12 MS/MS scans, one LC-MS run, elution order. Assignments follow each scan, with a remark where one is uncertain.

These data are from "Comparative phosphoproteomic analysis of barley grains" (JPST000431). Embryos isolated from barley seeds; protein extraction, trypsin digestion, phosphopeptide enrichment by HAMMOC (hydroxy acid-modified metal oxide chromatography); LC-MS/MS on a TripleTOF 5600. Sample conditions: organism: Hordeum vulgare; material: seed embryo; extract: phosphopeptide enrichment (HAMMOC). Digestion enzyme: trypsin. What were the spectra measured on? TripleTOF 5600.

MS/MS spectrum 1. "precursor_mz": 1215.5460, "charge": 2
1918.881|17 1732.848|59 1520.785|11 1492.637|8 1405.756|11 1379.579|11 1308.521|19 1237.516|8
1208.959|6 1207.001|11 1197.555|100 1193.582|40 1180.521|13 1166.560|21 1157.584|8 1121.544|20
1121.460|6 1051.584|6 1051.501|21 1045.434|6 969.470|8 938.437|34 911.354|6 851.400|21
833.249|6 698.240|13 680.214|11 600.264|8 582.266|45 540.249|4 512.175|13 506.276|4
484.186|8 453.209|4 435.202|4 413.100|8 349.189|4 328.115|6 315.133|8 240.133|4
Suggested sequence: S[Phospho]SSAVGEPDDLVAALSGMNLSSSR - tentative, 60%; or SSS[Phospho]AVGEPDDLVAALSGMNLSSSR - doubtful, 15%; or SS[Phospho]SAVGEPDDLVAALSGMNLSSSR - doubtful, 15%
Matched peaks for the first candidate: 315.133 -> b4-H3PO4 | 328.115 -> internal PDD | 349.189 -> y3 | 413.100 -> b4 | 512.175 -> b5 | 600.264 -> b7-H3PO4 | 698.240 -> b7 | 851.400 -> y8 | 938.437 -> y9 | 1051.501 -> y10 | 1166.560 -> precursor-H3PO4²⁺ | 1193.582 -> y12 | 1237.516 -> b12 | 1308.521 -> b13 | 1379.579 -> b14 | 1405.756 -> y14 | 1492.637 -> b15 | 1520.785 -> y15 | 1732.848 -> y17 | 1918.881 -> y19

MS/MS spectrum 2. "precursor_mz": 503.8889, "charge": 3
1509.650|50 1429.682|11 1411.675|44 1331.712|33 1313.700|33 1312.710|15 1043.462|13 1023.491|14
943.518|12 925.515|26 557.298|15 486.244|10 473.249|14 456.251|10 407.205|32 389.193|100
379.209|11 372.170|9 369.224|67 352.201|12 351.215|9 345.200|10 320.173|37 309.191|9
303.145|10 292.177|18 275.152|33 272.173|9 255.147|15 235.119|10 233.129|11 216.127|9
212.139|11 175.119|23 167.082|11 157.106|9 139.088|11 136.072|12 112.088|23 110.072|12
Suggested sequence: RYS[Phospho]PPHRS[Phospho]PPR - confident, 99%
Modified residues: phosphorylation on S3 and phosphorylation on S8; Molecular formula: C59H94N22O21P2; Theoretical neutral mass: 1508.6439 Da; Error: +0.6 ppm; Cleavages seen: 5 of 10
Matched peaks: 110.072 -> immonium H | 112.088 -> immonium R-NH3 | 175.119 -> y1 | 235.119 -> internal PH | 255.147 -> y2-NH3 | 272.173 -> y2 | 292.177 -> a2 | 303.145 -> b2-NH3 | 320.173 -> b2 | 351.215 -> y3-H2O | 352.201 -> y3-NH3 | 369.224 -> y3 | 389.193 -> b3-H3PO4 | 486.244 -> b4-H3PO4 | 925.515 -> y8-H3PO4 | 1023.491 -> y8 | 1043.462 -> b8-H3PO4 | 1509.650 -> precursor

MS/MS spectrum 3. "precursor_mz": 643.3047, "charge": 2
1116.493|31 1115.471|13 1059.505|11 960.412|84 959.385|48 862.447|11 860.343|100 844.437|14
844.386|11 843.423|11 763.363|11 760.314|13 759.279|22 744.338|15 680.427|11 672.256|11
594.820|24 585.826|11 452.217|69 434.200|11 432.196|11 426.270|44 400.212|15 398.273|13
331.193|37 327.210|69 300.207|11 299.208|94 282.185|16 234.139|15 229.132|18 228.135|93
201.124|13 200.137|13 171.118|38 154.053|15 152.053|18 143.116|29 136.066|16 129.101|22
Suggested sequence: VAGVVTSSSS[Phospho]PSK - fairly confident, 85%; or VAGVVTSS[Phospho]SSPSK - doubtful, 5%; or VAGVVTSSS[Phospho]SPSK - doubtful, 5%
Modified residues: phosphorylation on S10; Molecular formula: C50H89N14O23P; Theoretical neutral mass: 1284.5963 Da; Error: -1.1 ppm; Cleavages seen: 5 of 12
Matched peaks for the first candidate: 129.101 -> y1-H2O | 143.116 -> a2 | 200.137 -> a3 | 228.135 -> b3 | 331.193 -> y3 | 398.273 -> a5 | 400.212 -> y4-H3PO4 | 426.270 -> b5 | 672.256 -> y6 | 759.279 -> y7 | 860.343 -> y8

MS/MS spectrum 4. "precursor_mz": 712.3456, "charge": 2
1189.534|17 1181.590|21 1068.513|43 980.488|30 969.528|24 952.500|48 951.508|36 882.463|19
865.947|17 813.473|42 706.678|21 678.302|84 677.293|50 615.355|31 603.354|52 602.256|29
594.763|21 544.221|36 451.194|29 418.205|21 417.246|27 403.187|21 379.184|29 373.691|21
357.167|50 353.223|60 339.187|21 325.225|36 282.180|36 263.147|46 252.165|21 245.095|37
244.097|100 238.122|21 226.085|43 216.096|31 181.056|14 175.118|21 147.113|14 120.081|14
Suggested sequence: NEISS[Phospho]PISVLER - fairly confident, 95%; or NEIS[Phospho]SPISVLER - doubtful, 5%
Modified residues: phosphorylation on S5; Molecular formula: C57H99N16O24P; Theoretical neutral mass: 1422.6756 Da; Error: +0.8 ppm; Cleavages seen: 6 of 11
Matched peaks for the first candidate: 175.118 -> y1 | 216.096 -> a2 | 226.085 -> b2-H2O | 244.097 -> b2 | 417.246 -> y3 | 603.354 -> y5 | 813.473 -> y7 | 969.528 -> y9-H3PO4 | 980.488 -> y8

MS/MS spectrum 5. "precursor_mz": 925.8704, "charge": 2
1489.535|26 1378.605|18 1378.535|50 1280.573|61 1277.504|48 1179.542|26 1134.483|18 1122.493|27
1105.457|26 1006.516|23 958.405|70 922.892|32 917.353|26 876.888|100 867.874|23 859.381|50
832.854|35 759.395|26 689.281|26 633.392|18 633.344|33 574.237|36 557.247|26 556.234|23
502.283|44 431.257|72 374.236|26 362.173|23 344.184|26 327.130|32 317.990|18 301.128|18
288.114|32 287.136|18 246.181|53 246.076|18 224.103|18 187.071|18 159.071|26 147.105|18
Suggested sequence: DATGQTGDM[Oxidation]TGS[Phospho]MAGQVK - fairly confident, 95%; or DATGQTGDM[Oxidation]T[Phospho]GSMAGQVK - doubtful, 5%
Modified residues: oxidation on M9 and phosphorylation on S12; Molecular formula: C68H116N21O33PS2; Theoretical neutral mass: 1849.7223 Da; Error: +2.1 ppm; Cleavages seen: 10 of 17
Matched peaks for the first candidate: 187.071 -> b2 | 246.181 -> y2 | 287.136 -> internal TGQ | 288.114 -> b3 | 327.130 -> b4-H2O | 374.236 -> y3 | 431.257 -> y4 | 556.234 -> b6-H2O | 574.237 -> b6 | 633.344 -> y6 | 759.395 -> y8-H3PO4 | 876.888 -> precursor-H3PO4²⁺ | 917.353 -> precursor-NH3²⁺ | 958.405 -> y9 | 1105.457 -> y10 | 1122.493 -> y11-H3PO4 | 1277.504 -> y12 | 1280.573 -> y13-H3PO4 | 1378.535 -> y13

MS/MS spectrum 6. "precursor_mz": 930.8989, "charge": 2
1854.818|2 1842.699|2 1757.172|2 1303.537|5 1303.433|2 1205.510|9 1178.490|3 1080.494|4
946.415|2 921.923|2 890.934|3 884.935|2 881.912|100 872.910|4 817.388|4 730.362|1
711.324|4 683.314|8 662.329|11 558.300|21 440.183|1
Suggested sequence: [Gln->pyro-Glu]-QVNDSRPPS[Phospho]SGDGPTQR - fairly confident, 85%; or something else - doubtful, 15%
Modified residues: cyclisation to pyroglutamate on the N-terminus and phosphorylation on S9; Molecular formula: C71H114N25O32P; Theoretical neutral mass: 1859.7799 Da; Error: +1.8 ppm; Cleavages seen: 5 of 16
Matched peaks: 440.183 -> b4 | 558.300 -> y5 | 662.329 -> y13-H3PO4²⁺ | 683.314 -> b6 | 711.324 -> y13²⁺ | 730.362 -> y7 | 817.388 -> y8 | 881.912 -> precursor-H3PO4²⁺ | 1080.494 -> y11-H3PO4 | 1178.490 -> y11 | 1205.510 -> b12-H3PO4

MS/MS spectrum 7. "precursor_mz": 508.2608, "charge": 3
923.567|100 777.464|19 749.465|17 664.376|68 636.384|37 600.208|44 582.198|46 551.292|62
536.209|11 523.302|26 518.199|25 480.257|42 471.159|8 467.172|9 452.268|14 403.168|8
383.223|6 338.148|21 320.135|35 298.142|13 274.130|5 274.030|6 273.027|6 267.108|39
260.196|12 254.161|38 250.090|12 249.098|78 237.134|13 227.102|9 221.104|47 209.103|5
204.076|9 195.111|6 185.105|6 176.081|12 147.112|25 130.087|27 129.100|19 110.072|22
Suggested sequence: EHAM[Oxidation]DPRPEAIIK - fairly confident, 90%
Modified residues: oxidation on M4; Molecular formula: C65H107N19O21S; Theoretical neutral mass: 1521.7610 Da; Error: -0.3 ppm; Cleavages seen: 5 of 12
Matched peaks: 110.072 -> immonium H | 130.087 -> y1-NH3 | 147.112 -> y1 | 209.103 -> internal HA | 227.102 -> internal PE | 249.098 -> b2-H2O | 254.161 -> internal PR | 260.196 -> y2 | 267.108 -> b2 | 298.142 -> internal PEA | 320.135 -> b3-H2O | 338.148 -> b3 | 467.172 -> b4-H2O | 480.257 -> internal PRPE | 536.209 -> b5-CH4SO | 551.292 -> internal PRPEA | 582.198 -> b5-H2O | 600.208 -> b5 | 664.376 -> internal PRPEAI | 923.567 -> y8

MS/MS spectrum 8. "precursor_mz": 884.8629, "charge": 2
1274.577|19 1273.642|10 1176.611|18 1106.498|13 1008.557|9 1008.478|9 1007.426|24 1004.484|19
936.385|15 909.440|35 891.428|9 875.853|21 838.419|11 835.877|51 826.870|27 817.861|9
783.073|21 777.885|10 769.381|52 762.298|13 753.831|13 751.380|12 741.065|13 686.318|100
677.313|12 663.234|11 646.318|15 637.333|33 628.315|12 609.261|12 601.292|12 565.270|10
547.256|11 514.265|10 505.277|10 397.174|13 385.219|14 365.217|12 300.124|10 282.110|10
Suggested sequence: [Acetyl]-SST[Phospho]PPAVAS[Phospho]PASEHTK - leaning, 75%; or [Acetyl]-SS[Phospho]TPPAVAS[Phospho]PASEHTK - doubtful, 15%; or [Acetyl]-S[Phospho]STPPAVAS[Phospho]PASEHTK - doubtful, 10%
Matched peaks for the first candidate: 300.124 -> b3-H3PO4 | 365.217 -> internal PPAV | 385.219 -> y3 | 397.174 -> b4-H3PO4 | 514.265 -> y4 | 565.270 -> b6-H3PO4 | 601.292 -> y5 | 637.333 -> y13-H3PO4²⁺ | 663.234 -> b6 | 677.313 -> y13-H2O²⁺ | 686.318 -> y13²⁺ | 751.380 -> y7-H2O | 762.298 -> b7 | 769.381 -> y7 | 835.877 -> precursor-H3PO4²⁺ | 838.419 -> y8-H3PO4 | 875.853 -> precursor-H2O²⁺ | 909.440 -> y9-H3PO4 | 936.385 -> y8 | 1007.426 -> y9 | 1106.498 -> y10 | 1176.611 -> y12-H3PO4 | 1273.642 -> y13-H3PO4 | 1274.577 -> y12

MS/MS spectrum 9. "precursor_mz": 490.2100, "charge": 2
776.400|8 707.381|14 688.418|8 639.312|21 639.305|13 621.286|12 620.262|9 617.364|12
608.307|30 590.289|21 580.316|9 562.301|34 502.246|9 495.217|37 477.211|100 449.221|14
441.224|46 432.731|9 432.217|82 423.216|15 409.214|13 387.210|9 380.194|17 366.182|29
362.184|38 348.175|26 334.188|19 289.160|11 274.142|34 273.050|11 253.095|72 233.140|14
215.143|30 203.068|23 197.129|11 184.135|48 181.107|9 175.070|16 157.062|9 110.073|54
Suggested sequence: ELHDIVSS[Phospho] - tentative, 55%; or ELHDIVS[Phospho]S - tentative, 40%
Matched peaks for the first candidate: 110.073 -> immonium H | 175.070 -> y2-H3PO4 | 215.143 -> a2 | 253.095 -> internal HD | 273.050 -> y2 | 274.142 -> y3-H3PO4 | 362.184 -> b3-H2O | 366.182 -> internal LHD | 380.194 -> b3 | 441.224 -> precursor-H3PO4²⁺ | 477.211 -> b4-H2O | 495.217 -> b4 | 580.316 -> a5 | 608.307 -> b5 | 639.312 -> y6-H3PO4 | 707.381 -> b6 | 776.400 -> b7-H2O

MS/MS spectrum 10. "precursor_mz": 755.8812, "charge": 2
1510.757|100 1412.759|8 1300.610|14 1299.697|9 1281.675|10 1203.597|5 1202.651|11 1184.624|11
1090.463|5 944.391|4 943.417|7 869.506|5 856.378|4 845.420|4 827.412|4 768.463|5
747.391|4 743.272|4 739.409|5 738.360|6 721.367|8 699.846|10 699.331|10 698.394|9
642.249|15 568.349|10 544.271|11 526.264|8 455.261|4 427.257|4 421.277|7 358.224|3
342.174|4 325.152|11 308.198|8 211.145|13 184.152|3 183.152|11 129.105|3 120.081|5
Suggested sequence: LPPLFSLTPSSS[Phospho]GK - doubtful, 35%; or LPPLFSLTPSS[Phospho]SGK - doubtful, 35%; or LPPLFSLTPS[Phospho]SSGK - doubtful, 25%
Matched peaks for the first candidate: 120.081 -> immonium F | 183.152 -> a2 | 211.145 -> b2 | 308.198 -> b3 | 421.277 -> b4 | 455.261 -> internal PPLF | 544.271 -> y6-H3PO4 | 568.349 -> b5 | 642.249 -> y6 | 699.331 -> y13²⁺ | 768.463 -> b7 | 845.420 -> y9-H3PO4 | 856.378 -> y8 | 869.506 -> b8 | 943.417 -> y9 | 1090.463 -> y10 | 1202.651 -> y12-H3PO4 | 1299.697 -> y13-H3PO4 | 1300.610 -> y12 | 1510.757 -> precursor

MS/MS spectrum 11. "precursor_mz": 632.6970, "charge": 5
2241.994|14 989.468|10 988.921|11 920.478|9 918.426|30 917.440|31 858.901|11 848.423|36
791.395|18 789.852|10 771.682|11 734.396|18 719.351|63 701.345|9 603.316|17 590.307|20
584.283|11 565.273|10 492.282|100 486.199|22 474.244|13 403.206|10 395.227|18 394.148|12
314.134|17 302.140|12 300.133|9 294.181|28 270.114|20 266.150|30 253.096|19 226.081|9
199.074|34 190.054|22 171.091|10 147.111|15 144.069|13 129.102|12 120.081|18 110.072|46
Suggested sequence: [Acetyl]-M[Oxidation]FGFGHHGHHGQNPPAHAPPAAGGNQPTFK - fairly confident, 90%
Modified residues: acetylation on the N-terminus and oxidation on M1; Molecular formula: C141H195N45O38S; Theoretical neutral mass: 3158.4430 Da; Error: +1.8 ppm; Cleavages seen: 9 of 29
Matched peaks: 110.072 -> immonium H | 120.081 -> immonium F | 129.102 -> y1-H2O | 147.111 -> y1 | 190.054 -> b1 | 266.150 -> internal PPA | 294.181 -> y2 | 394.148 -> b3 | 395.227 -> y3 | 403.206 -> internal PPAH | 474.244 -> internal PPAHA | 492.282 -> y4 | 584.283 -> y12-NH3²⁺ | 603.316 -> y5-NH3 | 734.396 -> y6 | 791.395 -> y7 | 848.423 -> y8

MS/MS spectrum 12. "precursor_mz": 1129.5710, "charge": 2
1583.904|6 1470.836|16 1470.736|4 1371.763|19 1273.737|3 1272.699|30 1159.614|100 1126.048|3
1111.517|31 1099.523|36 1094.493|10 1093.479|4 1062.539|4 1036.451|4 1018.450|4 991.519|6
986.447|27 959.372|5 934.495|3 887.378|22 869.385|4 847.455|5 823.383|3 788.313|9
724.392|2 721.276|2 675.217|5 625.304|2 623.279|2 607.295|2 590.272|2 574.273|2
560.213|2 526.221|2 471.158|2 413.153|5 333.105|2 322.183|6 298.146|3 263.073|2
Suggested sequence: DM[Oxidation]PEADIVVLPAGSPVTLDFR - confident, 99%
Modified residues: oxidation on M2; Molecular formula: C100H160N24O33S; Theoretical neutral mass: 2257.1300 Da; Error: -1.1 ppm; Cleavages seen: 11 of 20
Matched peaks: 263.073 -> b2 | 322.183 -> y2 | 471.158 -> b4-H2O | 675.217 -> b6 | 788.313 -> b7 | 823.383 -> b8-CH4SO | 847.455 -> y7 | 869.385 -> b8-H2O | 887.378 -> b8 | 934.495 -> y8 | 986.447 -> b9 | 991.519 -> y9 | 1062.539 -> y10 | 1099.523 -> b10 | 1159.614 -> y11 | 1272.699 -> y12 | 1371.763 -> y13 | 1470.836 -> y14 | 1583.904 -> y15